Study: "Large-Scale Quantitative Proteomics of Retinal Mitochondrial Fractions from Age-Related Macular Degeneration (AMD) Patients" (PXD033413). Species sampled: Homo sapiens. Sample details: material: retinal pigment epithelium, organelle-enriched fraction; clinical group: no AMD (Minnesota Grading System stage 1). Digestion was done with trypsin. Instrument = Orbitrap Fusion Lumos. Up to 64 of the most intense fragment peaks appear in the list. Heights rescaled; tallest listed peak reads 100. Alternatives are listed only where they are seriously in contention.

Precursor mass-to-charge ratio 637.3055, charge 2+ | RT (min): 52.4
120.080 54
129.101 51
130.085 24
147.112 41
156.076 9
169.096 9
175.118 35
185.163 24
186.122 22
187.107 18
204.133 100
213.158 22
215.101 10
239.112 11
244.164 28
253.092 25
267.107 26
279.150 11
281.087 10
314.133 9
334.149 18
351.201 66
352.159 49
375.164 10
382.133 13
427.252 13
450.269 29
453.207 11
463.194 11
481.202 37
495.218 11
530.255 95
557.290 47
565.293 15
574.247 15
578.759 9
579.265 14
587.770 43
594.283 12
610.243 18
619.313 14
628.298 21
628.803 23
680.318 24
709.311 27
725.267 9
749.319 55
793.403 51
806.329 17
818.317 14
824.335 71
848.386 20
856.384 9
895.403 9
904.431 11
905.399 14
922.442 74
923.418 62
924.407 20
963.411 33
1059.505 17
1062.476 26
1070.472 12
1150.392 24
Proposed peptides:
#1 VDHELDDVFGK | 0.99
Modifications: none; Intensity explained: 67%; Bond coverage: 10 of 10; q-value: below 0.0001; Source protein: Cytochrome P450 4V2 (CYP4V2, Q6ZWL3); Residues: 355-365; Residues the ladder does not order: none
Fragment ions:
- 147.112: y1
- 204.133: y2
- 351.201: y3
- 450.269: y4
- 565.293: y5
- 680.318: y6
- 793.403: y7
- 922.442: y8
- 1059.505: y9
- 530.255: y9++
- 587.770: y10++
- 215.101: b2
- 352.159: b3
- 481.202: b4
- 594.283: b5
- 709.311: b6
- 824.335: b7
- 1070.472: b9
- 129.101: y1-H2O
- 130.085: y1-NH3
- 186.122: y2-H2O
- 904.431: y8-H2O
- 578.759: y10-H2O++
- 334.149: b3-H2O
- 463.194: b4-H2O
- 806.329: b7-H2O
- 905.399: b8-H2O
- 187.107: a2
- 453.207: a4
- 628.298: parent-H2O++
- 239.112: int. HE-CO
- 253.092: int. DH
- 267.107: int. HE
- 382.133: int. DHE
- 495.218: int. DHEL
- 120.080: imm(F)
- 628.803: parent-H2O++ isotope